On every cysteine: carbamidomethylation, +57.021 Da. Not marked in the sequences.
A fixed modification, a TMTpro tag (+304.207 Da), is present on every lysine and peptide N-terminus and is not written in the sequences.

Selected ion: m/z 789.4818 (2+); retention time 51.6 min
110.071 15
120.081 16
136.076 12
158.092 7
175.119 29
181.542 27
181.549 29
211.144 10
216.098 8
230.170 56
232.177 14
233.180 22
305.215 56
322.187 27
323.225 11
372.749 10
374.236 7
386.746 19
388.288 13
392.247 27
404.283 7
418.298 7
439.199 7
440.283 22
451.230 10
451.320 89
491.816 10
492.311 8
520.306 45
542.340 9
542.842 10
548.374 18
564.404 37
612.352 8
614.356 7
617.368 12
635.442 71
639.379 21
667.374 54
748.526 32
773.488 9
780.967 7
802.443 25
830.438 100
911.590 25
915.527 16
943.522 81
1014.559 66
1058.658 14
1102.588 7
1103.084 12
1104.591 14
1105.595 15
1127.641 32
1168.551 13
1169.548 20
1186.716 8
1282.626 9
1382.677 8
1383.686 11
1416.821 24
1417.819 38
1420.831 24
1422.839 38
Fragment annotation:
830.438 b(4)+
451.320 y(1)+
943.522 b(5)+
635.442 y(3)+
1014.559 b(6)+
305.215 cleaved tag
667.374 b(3)+
520.306 b(2)+
564.404 y(2)+
1127.641 b(7)+
748.526 y(4)+
392.247 b(1)+
802.443 a(4)+
911.590 y(5)+
639.379 a(3)+
120.081 immonium F
915.527 a(5)+
1058.658 y(6)+
136.076 immonium Y
492.311 a(2)+
1186.716 y(7)+
780.967 p-NH3++
439.199 int QFY
Top candidate: SQFYIALK, probability 99%
Mods: only the fixed ones
Chemical formula: C63[13C]14H122N12[15N]4O18
Calculated monoisotopic mass: 1576.9474 Da
Precursor mass error: +1.0 ppm
Explained intensity: 56%
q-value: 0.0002
From protein: RalBP1-associated Eps domain-containing protein 1 (Reps1, O54916)
Taxon: Mus musculus
Residues whose order the peaks leave open: none

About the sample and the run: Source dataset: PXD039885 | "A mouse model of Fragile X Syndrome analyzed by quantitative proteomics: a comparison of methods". The sample originates from Mus musculus. Sample conditions: material: cerebellum; tmt mix: wild type and Fmr1 knockout. Digestion: trypsin. Fragmentation: HCD; instrument: Orbitrap Eclipse.